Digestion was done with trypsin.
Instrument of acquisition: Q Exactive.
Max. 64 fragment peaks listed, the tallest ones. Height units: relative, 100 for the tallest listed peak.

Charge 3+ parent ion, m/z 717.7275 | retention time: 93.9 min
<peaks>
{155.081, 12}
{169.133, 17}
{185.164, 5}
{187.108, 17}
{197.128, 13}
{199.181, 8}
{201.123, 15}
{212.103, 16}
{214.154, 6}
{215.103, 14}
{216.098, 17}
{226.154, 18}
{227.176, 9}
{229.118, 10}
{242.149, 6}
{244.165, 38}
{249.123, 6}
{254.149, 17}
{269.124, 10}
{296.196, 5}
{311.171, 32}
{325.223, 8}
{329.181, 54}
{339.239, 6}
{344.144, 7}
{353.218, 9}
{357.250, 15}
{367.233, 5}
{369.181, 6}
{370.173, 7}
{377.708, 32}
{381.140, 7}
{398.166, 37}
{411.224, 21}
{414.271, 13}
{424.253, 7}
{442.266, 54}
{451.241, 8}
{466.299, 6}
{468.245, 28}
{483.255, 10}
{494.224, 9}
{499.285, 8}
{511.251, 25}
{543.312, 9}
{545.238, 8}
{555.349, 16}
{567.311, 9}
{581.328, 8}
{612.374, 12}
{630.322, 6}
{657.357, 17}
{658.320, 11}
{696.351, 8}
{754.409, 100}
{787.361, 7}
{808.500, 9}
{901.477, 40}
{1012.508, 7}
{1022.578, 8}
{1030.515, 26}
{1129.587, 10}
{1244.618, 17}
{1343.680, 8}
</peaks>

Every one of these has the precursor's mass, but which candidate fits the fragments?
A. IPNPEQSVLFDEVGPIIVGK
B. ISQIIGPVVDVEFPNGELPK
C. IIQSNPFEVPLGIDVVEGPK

Option B. Matched b and y ions by option: 0 for A, 19 for B and 3 for C.

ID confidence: 0.99
Matched peaks: 754.409 = y7 | 329.181 = b3 | 442.266 = b4 | 901.477 = y8 | 244.165 = y2 | 398.166 = internal PNGE | 377.708 = y7++ | 311.171 = b3-H2O | 1030.515 = y9 | 511.251 = internal PNGEL | 411.224 = internal PVVD | 226.154 = y2-H2O | 216.098 = internal SQ | 187.108 = internal VD-CO | 1244.618 = y11 | 657.357 = y6 | 169.133 = internal PV-CO | 254.149 = internal GPV | 212.103 = internal PN | 555.349 = b5 | 201.123 = b2 | 357.250 = y3 | 215.103 = internal VD | 414.271 = a4 | 197.128 = internal PV | 612.374 = b6 | 155.081 = internal GP | 269.124 = internal PNG | 229.118 = internal VE | 1129.587 = y10 | 543.312 = y5 | 808.500 = b8 | 227.176 = internal II | 353.218 = internal GPVV | 199.181 = internal II-CO | 1022.578 = b10 | 451.241 = y8++ | 1343.680 = y12 | 1012.508 = y9-H2O | 424.253 = b4-H2O | 344.144 = internal DVE | 242.149 = internal QI | 214.154 = internal QI-CO | 339.239 = y3-H2O | 367.233 = internal IGPV | 296.196 = internal PVV